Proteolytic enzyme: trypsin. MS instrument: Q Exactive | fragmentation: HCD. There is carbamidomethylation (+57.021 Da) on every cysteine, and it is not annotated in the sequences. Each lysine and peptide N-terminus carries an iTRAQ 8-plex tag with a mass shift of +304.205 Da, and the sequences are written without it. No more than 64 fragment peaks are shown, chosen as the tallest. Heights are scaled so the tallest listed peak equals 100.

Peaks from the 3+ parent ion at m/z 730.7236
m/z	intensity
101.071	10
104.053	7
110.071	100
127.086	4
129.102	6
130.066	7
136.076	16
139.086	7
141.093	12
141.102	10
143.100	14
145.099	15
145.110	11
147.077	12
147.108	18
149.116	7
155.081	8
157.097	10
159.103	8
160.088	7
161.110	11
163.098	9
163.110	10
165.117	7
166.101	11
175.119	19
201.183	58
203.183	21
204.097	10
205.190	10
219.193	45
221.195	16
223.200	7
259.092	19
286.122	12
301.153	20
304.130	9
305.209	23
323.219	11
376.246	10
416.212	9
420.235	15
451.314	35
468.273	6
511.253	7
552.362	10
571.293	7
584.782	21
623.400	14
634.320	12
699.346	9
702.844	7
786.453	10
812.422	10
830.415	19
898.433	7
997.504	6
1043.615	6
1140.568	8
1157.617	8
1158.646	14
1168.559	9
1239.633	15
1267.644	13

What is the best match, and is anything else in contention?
{"DRDGWSFVHYATK": "confident"}

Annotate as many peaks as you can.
[(110.071, "imm(H)"), (136.076, "imm(Y)"), (305.209, "whole tag"), (420.235, "b(1)"), (451.314, "y(1)"), (511.253, "b(6)++"), (552.362, "y(2)"), (584.782, "b(7)++"), (623.400, "y(3)"), (634.320, "b(8)++"), (702.844, "b(9)++"), (786.453, "y(4)"), (1140.568, "a(7)"), (1168.559, "b(7)"), (1239.633, "a(8)"), (1267.644, "b(8)")]

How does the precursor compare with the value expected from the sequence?
The expected m/z is 730.7232, making the error +0.5 ppm.

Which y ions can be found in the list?
y1, y2, y3 and y4.

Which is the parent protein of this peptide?
RRM domain-containing protein (PCOR1329_LOCUS43318, A0ABN9TXL9, Prorocentrum cordatum), residues 85 to 97.